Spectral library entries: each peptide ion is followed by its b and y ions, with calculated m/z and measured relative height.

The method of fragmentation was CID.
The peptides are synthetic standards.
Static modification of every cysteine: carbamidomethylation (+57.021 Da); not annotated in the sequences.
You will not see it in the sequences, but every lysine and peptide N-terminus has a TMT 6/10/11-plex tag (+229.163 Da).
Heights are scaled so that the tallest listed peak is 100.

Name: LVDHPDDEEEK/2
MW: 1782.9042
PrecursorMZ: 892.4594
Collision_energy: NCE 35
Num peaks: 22
343.254 10 b1
376.276 7 y1
442.323 9 b2
505.318 6 y2
557.350 100 b3
614.288 1 y8^2+
634.361 6 y3
694.409 23 b4
721.336 3 y10^2+
763.404 26 y4
791.461 1 b5
878.430 17 y5
906.488 9 b6
993.457 10 y6
1021.515 19 b7
1090.510 39 y7
1150.558 3 b8
1227.569 56 y8
1279.600 3 b9
1342.596 6 y9
1408.643 3 b10
1441.664 4 y10

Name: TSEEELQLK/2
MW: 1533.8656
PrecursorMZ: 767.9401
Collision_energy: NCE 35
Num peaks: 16
331.218 22 b1
376.276 75 y1
418.250 14 b2
489.360 68 y2
547.292 48 b3
617.418 52 y3
676.335 57 b4
730.502 75 y4
805.378 95 b5
859.545 52 y5
918.462 58 b6
988.588 56 y6
1046.520 100 b7
1117.630 21 y7
1159.604 63 b8
1204.662 55 y8

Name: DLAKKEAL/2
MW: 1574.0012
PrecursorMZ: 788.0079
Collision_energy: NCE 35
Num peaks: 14
345.197 9 b1
458.281 5 b2
523.852 3 y5^2+
529.318 7 b3
559.371 7 y6^2+
615.913 100 y7^2+
622.421 15 b5^2+
686.942 66 b6^2+
689.440 8 y4
722.461 38 b7^2+
886.576 5 b4
1046.697 5 y5
1117.734 6 y6
1230.819 8 y7

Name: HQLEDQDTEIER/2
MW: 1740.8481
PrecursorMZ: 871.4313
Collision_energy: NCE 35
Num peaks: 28
304.162 2 y2
367.229 20 b1
417.246 15 y3
490.754 1 b6^2+
495.288 15 b2
546.288 9 y4
548.267 5 b7^2+
598.791 1 b8^2+
608.372 11 b3
647.336 100 y5
663.312 11 b9^2+
688.320 1 y11^2+
719.854 2 b10^2+
737.414 22 b4
762.363 6 y6
784.375 6 b11^2+
852.441 86 b5
890.421 52 y7
980.500 5 b6
1005.448 18 y8
1095.527 78 b7
1134.491 13 y9
1196.574 3 b8
1247.575 22 y10
1325.617 12 b9
1375.634 16 y11
1438.701 3 b10
1567.744 18 b11

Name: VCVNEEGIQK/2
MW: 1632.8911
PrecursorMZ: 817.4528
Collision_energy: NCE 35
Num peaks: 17
329.239 41 b1
376.276 44 y1
489.269 50 b2
504.334 50 y2
588.338 29 b3
617.418 11 y3
674.440 100 y4
702.381 33 b4
831.423 41 b5
932.525 31 y6
960.466 69 b6
1017.487 29 b7
1046.568 59 y7
1130.571 43 b8
1145.636 25 y8
1258.630 36 b9
1305.667 75 y9

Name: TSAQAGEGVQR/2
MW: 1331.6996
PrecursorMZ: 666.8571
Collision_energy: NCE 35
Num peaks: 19
303.178 10 y2
331.218 18 b1
418.250 18 b2
459.267 100 y4
489.287 23 b3
501.752 5 y10^2+
588.310 10 y5
617.346 62 b4
645.331 59 y6
688.383 33 b5
716.369 28 y7
745.404 18 b6
844.427 21 y8
874.447 92 b7
915.464 31 y9
931.468 33 b8
1002.496 64 y10
1030.537 36 b9
1158.595 31 b10

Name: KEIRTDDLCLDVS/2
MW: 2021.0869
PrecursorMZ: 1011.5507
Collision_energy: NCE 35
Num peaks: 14
587.428 3 b1
593.260 2 y5
601.369 11 b6^2+
658.882 22 b7^2+
715.424 3 b8^2+
716.471 6 b2
795.440 3 b9^2+
829.555 1 b3
851.982 3 b10^2+
909.495 100 b11^2+
959.029 23 b12^2+
1201.730 4 b6
1306.631 4 y11
1316.757 5 b7

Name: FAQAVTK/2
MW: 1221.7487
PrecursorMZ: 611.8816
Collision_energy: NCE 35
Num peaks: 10
376.276 39 y1
377.239 48 b1
448.276 38 b2
477.323 59 y2
576.392 100 y3
647.371 92 b4
746.440 44 b5
775.488 36 y5
846.525 78 y6
847.488 52 b6

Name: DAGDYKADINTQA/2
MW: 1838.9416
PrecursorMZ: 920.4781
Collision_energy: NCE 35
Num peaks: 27
345.197 21 b1
416.234 7 b2
473.256 7 b3
545.309 1 y8^2+
554.806 20 b6^2+
588.283 100 b4
590.324 45 b7^2+
626.840 1 y9^2+
647.838 2 b8^2+
661.315 1 y6
684.354 2 y10^2+
704.380 28 b9^2+
712.865 3 y11^2+
732.352 21 y7
748.383 3 y12^2+
751.346 7 b5
761.401 3 b10^2+
811.925 2 b11^2+
875.954 6 b12^2+
1089.610 7 y8
1108.604 16 b6
1179.641 15 b7
1252.673 60 y9
1367.700 3 y10
1407.752 4 b9
1424.722 4 y11
1495.759 14 y12

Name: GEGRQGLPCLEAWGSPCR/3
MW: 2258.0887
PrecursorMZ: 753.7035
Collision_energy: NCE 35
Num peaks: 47
287.192 6 b1
288.632 4 y5^2+
315.182 11 b4^2+
335.150 1 y2
379.211 3 b5^2+
407.722 10 b6^2+
416.234 24 b2
417.190 4 y7^2+
432.202 14 y3
464.264 19 b7^2+
473.256 18 b3
512.790 7 b8^2+
519.234 12 y4
538.253 1 y9^2+
576.256 47 y5
592.806 28 b9^2+
618.268 4 y10^2+
629.357 8 b4
649.348 32 b10^2+
666.795 14 y11^2+
713.869 100 b11^2+
723.337 92 y12^2+
757.415 4 b5
762.335 31 y6
814.437 10 b6
815.877 7 y14^2+
833.372 72 y7
842.427 40 b13^2+
870.938 56 b14^2+
893.927 8 y15^2+
914.454 68 b15^2+
922.438 60 y16^2+
927.521 28 b7
962.415 38 y8
962.980 15 b16^2+
986.959 6 y17^2+
1042.996 51 b17^2+
1075.499 19 y9
1184.604 1 b9
1235.530 8 y10
1297.688 3 b10
1332.582 36 y11
1426.731 4 b11
1445.666 1 y12
1497.768 3 b12
1502.688 4 y13
1630.746 3 y14

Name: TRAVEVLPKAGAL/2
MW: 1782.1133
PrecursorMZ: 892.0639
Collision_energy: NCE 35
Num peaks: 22
331.198 1 y4
487.319 7 b2
558.356 3 b3
613.390 1 y10^2+
648.908 2 y11^2+
657.424 6 b4
688.456 6 y5
726.959 47 y12^2+
762.487 48 b10^2+
785.508 94 y6
786.467 69 b5
790.998 53 b11^2+
826.517 100 b12^2+
885.536 2 b6
898.592 9 y7
997.661 25 y8
998.620 67 b7
1095.672 2 b8
1126.703 7 y9
1225.772 6 y10
1296.809 12 y11
1452.910 2 y12

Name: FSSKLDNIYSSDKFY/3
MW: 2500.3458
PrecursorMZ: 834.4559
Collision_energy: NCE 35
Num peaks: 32
377.239 4 b1
454.784 6 b4^2+
464.271 2 b2
511.326 6 b5^2+
551.303 1 b3
568.839 100 b6^2+
569.785 46 y7^2+
625.861 34 b7^2+
626.327 22 y8^2+
682.403 25 b8^2+
683.348 16 y9^2+
686.407 38 y3
763.935 30 b9^2+
801.434 5 y4
807.451 5 b10^2+
850.967 2 b11^2+
888.466 10 y5
908.561 65 b4
975.498 24 y6
1019.549 5 y13^2+
1021.645 2 b5
1063.065 14 y14^2+
1087.109 1 b13^2+
1136.672 19 b6
1138.562 27 y7
1250.714 3 b7
1251.646 5 y8
1363.799 2 b8
1365.689 34 y9
1480.716 3 y10
1526.862 1 b9
1593.800 1 y11

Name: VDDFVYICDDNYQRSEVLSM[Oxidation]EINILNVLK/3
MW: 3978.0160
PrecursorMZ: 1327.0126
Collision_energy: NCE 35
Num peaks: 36
444.266 21 b2
489.360 14 y2
559.292 64 b3
588.428 7 y3
702.471 21 y4
706.361 14 b4
805.429 29 b5
815.555 21 y5
816.484 7 y12^2+
928.639 14 y6
968.493 21 b6
1042.682 21 y7
1081.577 29 b7
1125.005 29 b16^2+
1155.766 14 y8
1231.081 36 b18^2+
1241.607 7 b8
1254.688 100 y19^2+
1284.809 14 y9
1312.202 21 y20^2+
1356.634 43 b9
1412.636 21 b21^2+
1449.731 21 y22^2+
1469.178 7 b22^2+
1471.661 57 b10
1518.876 14 y11
1526.199 14 b23^2+
1582.741 14 b24^2+
1587.804 29 y24^2+
1631.960 7 y12
1637.339 7 y25^2+
1710.873 71 y26^2+
1745.839 21 b27^2+
1768.386 43 y27^2+
1802.381 21 b28^2+
1876.826 7 b13